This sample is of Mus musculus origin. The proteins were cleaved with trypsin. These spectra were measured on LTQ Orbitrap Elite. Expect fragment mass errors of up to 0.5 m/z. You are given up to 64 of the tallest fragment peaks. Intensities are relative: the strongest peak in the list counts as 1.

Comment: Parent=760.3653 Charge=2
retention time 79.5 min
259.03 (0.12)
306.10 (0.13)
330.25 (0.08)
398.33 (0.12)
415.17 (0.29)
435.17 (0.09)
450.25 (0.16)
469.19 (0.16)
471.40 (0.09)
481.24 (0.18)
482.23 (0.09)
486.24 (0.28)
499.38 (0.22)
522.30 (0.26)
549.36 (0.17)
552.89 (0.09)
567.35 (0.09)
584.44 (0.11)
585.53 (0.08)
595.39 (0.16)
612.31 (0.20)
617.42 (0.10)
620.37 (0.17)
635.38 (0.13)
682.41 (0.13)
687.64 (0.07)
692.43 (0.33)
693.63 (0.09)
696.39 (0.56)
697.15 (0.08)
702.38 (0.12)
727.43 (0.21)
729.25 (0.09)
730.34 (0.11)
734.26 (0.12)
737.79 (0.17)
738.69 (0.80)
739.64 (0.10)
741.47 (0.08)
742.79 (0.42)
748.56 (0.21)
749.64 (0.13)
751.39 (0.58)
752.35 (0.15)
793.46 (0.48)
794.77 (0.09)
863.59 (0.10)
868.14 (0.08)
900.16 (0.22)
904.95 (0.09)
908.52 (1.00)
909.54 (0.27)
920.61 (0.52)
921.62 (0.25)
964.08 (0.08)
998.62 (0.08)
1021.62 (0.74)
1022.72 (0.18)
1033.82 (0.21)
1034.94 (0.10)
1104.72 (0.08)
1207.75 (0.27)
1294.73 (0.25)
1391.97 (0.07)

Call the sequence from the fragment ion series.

Converting the precursor at m/z 760.3653 (2+) to neutral mass gives 1518.716 Da.

y series (read from the C-terminus; start 19.018, water plus a proton):
y2 306.10: +287.08 = a gap that fits M + R, or T + W (order open)
y3 435.17: +129.07 = E
y4 522.30: +87.13 = S
y5 635.38: +113.08 = L/I
y6 692.43: +57.05 = G
y7 793.46: +101.03 = T
y8 908.52: +115.06 = D
y9 1021.62: +113.10 = L/I
y10 1207.75: +186.13 = W
y11 1294.73: +86.98 = S
Gap from the last y ion to MH+: 224.99 = a gap that fits K/Q + P (order open)

The b ladder begins at 1.007 (a proton) and is read from the N-terminus:
b 499.38: +498.37 = a stretch of undetermined residues
b 612.31: +112.93 = L/I
b 727.43: +115.12 = D
b 998.62: +271.19 = a gap that fits D + R (order open)

Partial sequence: [gap 224.99]SWLDTGLSE[gap 287.08]. Leu and Ile weigh the same, so both are written L.

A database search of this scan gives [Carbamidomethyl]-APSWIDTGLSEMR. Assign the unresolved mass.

224.99: [Carbamidomethyl]-AP, 225.111 by calculation
287.08: MR, 287.142 by calculation
Whole peptide: calculated 1518.714 Da, measured 1518.716.

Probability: 85%
Annotated peaks:
y(2): 306.10
y(3): 435.17
a(4): 471.40
b(4)-H2O: 481.24
b(4): 499.38
y(4): 522.30
a(5): 584.44
b(5)-NH3 or y(10)-H2O^2: 595.39
b(5): 612.31
y(5)-H2O: 617.42
y(5): 635.38
y(12)-H2O^2: 687.64
y(6): 692.43
y(12)^2: 696.39
b(6): 727.43
p-H2O^2: 751.39
y(7): 793.46
y(8): 908.52
y(8)+i: 909.54
b(9): 998.62
y(9): 1021.62
y(9)+i: 1022.72
y(10): 1207.75
y(11): 1294.73